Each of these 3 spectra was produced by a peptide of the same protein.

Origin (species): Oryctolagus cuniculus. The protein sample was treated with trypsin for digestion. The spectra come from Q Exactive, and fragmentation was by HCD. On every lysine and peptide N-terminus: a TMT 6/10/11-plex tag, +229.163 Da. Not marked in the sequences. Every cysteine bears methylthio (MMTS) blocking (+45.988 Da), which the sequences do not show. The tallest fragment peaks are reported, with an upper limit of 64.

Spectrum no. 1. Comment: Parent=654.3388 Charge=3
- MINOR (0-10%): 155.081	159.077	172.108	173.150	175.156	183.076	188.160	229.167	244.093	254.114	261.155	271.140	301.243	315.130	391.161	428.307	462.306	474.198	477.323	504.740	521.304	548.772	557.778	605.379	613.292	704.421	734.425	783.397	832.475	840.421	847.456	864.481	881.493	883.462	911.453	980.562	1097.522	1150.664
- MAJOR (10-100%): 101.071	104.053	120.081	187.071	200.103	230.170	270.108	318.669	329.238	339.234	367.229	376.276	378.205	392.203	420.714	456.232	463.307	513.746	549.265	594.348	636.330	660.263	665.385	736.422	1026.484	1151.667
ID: HPGDFGADAQAAMSK
Assignment confidence: 0.99
Interpreted peaks: {"101.071": "imm(Q)", "104.053": "imm(M)", "120.081": "imm(F)", "155.081": "internal PG", "159.077": "internal AD-CO", "172.108": "internal AQ-CO", "187.071": "internal AD", "200.103": "internal AQ", "230.170": "whole tag", "244.093": "internal GAD", "261.155": "b3++", "270.108": "internal PGD", "271.140": "internal AQA", "315.130": "internal DAQ", "318.669": "b4++", "339.234": "a1+", "367.229": "b1+", "376.276": "y1+", "391.161": "internal DFGA", "392.203": "b5++", "420.714": "b6++", "456.232": "b7++", "463.307": "y2+", "474.198": "internal PGDFG", "504.740": "b8-H2O++", "513.746": "b8++", "521.304": "b3+", "549.265": "b9++", "594.348": "y3+", "613.292": "b10++", "636.330": "b4+", "665.385": "y4+", "736.422": "y5+", "783.397": "b5+", "840.421": "b6+", "847.456": "y6-NH3+", "864.481": "y6+", "883.462": "a7+", "911.453": "b7+", "1026.484": "b8+", "1097.522": "b9+"}
Probably co-isolated: VVFEQTK, 2+, precursor 654.90. Ions: b2+ 428.307, y2+ 477.323, y3+ 605.379, b4+ 704.421, y4+ 734.425, b5+ 832.475, y5+ 881.493, y6+ 980.562

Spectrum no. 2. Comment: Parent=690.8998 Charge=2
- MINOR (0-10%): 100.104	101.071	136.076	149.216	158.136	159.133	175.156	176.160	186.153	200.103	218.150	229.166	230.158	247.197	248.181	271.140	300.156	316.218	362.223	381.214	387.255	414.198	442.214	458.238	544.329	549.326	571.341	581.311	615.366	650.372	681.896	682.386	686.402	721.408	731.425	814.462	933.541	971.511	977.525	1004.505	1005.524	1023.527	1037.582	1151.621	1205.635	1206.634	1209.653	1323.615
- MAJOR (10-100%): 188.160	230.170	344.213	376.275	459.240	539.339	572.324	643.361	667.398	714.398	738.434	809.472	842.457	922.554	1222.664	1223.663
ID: NDIAAQYK
Assignment confidence: 0.99
Interpreted peaks: {"101.071": "imm(Q)", "136.076": "imm(Y)", "200.103": "internal AQ", "230.170": "whole tag", "271.140": "internal AAQ", "300.156": "internal DIA", "316.218": "a1+", "344.213": "b1+", "376.275": "y1+", "442.214": "b2-NH3+", "459.240": "b2+", "539.339": "y2+", "544.329": "a3+", "572.324": "b3+", "615.366": "a4+", "643.361": "b4+", "650.372": "y3-NH3+", "667.398": "y3+", "681.896": "prec-H2O++", "682.386": "prec-NH3++", "686.402": "a5+", "714.398": "b5+", "721.408": "y4-NH3+", "738.434": "y4+", "809.472": "y5+", "814.462": "a6+", "842.457": "b6+", "922.554": "y6+", "977.525": "a7+", "1005.524": "b7+", "1037.582": "y7+"}

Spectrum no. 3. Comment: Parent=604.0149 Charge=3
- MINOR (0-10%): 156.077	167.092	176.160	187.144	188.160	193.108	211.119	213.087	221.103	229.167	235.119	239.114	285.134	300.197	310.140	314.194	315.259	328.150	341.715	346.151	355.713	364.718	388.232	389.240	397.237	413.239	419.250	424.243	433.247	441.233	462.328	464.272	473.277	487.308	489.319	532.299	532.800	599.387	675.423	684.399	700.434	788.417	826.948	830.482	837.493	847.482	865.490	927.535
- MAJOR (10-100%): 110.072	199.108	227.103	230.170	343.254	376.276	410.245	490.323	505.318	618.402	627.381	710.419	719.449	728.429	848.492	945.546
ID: LFHTHPETLEK
Assignment confidence: 0.99
Interpreted peaks: {"110.072": "imm(H)", "199.108": "internal PE-CO", "211.119": "internal HT-CO", "221.103": "internal HT-H2O", "227.103": "internal PE", "230.170": "whole tag", "235.119": "internal HP", "239.114": "internal HT", "285.134": "internal FH", "310.140": "internal PET-H2O", "314.194": "b3++", "315.259": "a1+", "328.150": "internal PET", "343.254": "b1+", "355.713": "b4-H2O++", "364.718": "b4++", "376.276": "y1+", "424.243": "b5-H2O++", "433.247": "b5++", "441.233": "internal PETL", "462.328": "a2+", "464.272": "y6-H2O++", "473.277": "y6++", "487.308": "y2-H2O+", "490.323": "b2+", "505.318": "y2+", "532.800": "y7-H2O++", "599.387": "a3+", "618.402": "y3+", "627.381": "b3+", "700.434": "a4+", "710.419": "b4-H2O+", "719.449": "y4+", "728.429": "b4+", "830.482": "y5-H2O+", "837.493": "a5+", "847.482": "b5-H2O+", "848.492": "y5+", "865.490": "b5+", "927.535": "y6-H2O+", "945.546": "y6+"}

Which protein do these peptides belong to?
Myoglobin (MB, P02170).

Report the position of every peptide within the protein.
LFHTHPETLEK (33-43), HPGDFGADAQAAMSK (120-134), NDIAAQYK (141-148).

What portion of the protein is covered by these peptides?
Coverage = 34/154 residues = 22%.